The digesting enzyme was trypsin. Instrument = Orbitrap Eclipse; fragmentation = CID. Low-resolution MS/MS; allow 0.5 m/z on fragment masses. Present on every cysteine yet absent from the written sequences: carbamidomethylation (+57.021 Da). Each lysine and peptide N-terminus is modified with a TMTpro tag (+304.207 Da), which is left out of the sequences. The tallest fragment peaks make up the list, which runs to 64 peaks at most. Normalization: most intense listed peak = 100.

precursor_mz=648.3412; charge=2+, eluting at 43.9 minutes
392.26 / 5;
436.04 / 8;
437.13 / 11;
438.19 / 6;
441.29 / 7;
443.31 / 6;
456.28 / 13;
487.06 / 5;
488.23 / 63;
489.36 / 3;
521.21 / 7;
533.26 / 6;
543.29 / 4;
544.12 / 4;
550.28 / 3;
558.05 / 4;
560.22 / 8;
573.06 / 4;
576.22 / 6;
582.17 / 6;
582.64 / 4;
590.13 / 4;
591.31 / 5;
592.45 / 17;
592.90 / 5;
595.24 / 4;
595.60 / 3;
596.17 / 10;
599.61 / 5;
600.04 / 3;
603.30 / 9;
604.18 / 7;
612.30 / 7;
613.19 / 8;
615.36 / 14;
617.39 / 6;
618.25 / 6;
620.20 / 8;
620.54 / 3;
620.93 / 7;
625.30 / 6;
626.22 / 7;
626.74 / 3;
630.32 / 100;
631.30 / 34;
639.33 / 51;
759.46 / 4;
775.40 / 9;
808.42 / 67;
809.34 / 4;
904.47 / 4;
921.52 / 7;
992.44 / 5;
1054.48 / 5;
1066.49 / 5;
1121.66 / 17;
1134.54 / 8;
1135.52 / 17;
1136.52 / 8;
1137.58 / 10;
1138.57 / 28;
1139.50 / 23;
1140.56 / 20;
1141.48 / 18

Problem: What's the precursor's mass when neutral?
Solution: It is 1294.668 Da, since (m/z − 1.00728) × 2 gives that value.

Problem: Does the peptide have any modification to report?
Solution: Modifications to report: none.

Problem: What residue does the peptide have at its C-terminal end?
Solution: Arginine, R.

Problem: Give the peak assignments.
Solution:
ion	m/z
b1+	392.26
y4+	488.23
y4+ M+1	489.36
b2+	521.21
b3+	592.45
y5+	603.30
prec-H2O++	639.33
y7+	775.40
b5+	808.42
b5+ M+1	809.34
y8+	904.47
b6+	921.52
b7+	992.44
b8+	1121.66

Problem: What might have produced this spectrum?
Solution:
  SEATDLAER - 99%